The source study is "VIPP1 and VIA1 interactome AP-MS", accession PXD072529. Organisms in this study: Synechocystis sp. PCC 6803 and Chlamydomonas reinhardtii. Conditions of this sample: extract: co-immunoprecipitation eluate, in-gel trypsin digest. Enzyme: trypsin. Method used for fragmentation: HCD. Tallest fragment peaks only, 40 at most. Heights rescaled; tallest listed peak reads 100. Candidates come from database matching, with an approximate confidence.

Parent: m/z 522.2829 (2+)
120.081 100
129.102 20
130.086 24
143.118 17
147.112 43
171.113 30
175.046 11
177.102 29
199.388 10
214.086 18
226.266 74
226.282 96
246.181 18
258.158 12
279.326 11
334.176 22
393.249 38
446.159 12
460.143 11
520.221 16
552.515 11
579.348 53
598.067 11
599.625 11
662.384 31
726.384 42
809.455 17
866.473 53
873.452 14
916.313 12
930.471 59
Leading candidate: LGFM[Oxidation]SVFVK
Probability correct: 99%
Mods: oxidation on M4
Elemental formula: C50H78N10O12S
Bond coverage: 7 of 8
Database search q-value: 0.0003
Precursor neutral mass: 1042.551 Da
What each peak is:
* 147.112 = y1
* 246.181 = y2
* 393.249 = y3
* 579.348 = y5
* 726.384 = y6
* 873.452 = y7
* 930.471 = y8
* 171.113 = b2
* 129.102 = y1-H2O
* 130.086 = y1-NH3
* 662.384 = y6-CH4SO
* 809.455 = y7-CH4SO
* 866.473 = y8-CH4SO
* 143.118 = a2
* 334.176 = SVF internal
* 120.081 = imm. F